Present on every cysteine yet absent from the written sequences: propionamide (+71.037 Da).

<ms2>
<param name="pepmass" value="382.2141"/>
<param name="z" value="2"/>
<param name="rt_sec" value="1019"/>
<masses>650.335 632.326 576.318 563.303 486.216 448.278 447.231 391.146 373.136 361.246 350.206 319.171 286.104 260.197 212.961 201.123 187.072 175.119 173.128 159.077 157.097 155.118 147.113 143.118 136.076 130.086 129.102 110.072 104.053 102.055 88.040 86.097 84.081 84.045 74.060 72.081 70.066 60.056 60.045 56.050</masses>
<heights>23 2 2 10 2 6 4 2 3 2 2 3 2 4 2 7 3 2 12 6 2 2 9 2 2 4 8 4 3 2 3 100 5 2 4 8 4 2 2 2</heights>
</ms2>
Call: LSDSTLK
Confidence: high
Runners-up: none
Elemental formula: C32H58N8O13 | Calculated monoisotopic mass: 762.4123 Da | Error: +1.7 ppm | Order not shown by the fragments: none
What each peak is:
60.05 → imm S
74.06 → imm T
84.08 → imm K-NH3
86.10 → imm L/I
88.04 → imm D
129.10 → y1-H2O+
130.09 → y1-NH3+
147.11 → y1+
173.13 → a2+
201.12 → b2+
260.20 → y2+
361.25 → y3+
391.15 → SDST internal
448.28 → y4+
486.22 → b5-H2O+
563.30 → y5+
632.33 → y6-H2O+
650.34 → y6+

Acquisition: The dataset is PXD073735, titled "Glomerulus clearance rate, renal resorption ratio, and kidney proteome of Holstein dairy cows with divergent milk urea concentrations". Organism of origin: Bos taurus. Sample details: strain: German Holstein; material: kidney cortex and medulla; medium: total mixed ration, 15% crude protein. Proteins were digested with trypsin. Acquired on Q Exactive HF.